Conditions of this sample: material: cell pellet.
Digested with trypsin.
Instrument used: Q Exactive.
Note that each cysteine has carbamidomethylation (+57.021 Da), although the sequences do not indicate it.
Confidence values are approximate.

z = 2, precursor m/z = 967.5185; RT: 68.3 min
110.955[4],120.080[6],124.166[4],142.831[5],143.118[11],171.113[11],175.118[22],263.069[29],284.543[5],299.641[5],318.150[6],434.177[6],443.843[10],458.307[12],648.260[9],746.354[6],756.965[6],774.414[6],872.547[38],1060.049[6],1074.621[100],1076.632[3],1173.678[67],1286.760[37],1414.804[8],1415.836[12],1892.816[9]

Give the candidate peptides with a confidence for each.
AVM[Oxidation]DSGALVSDSLTIALVR (confidence 99%)

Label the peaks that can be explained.
a2 (143.12) | b2 (171.11) | y1 (175.12) | internal M[Oxidation]D (263.07) | b3 (318.15) | y4 (458.31) | b7 (648.26) | y8 (872.55) | y10 (1074.62) | y11 (1173.68) | y12 (1286.76) | y14 (1414.80)

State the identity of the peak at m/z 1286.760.
m/z 1286.760: y12, the last 12 residues (LVSDSLTIALVR), charge 1+.

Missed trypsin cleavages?
No, none.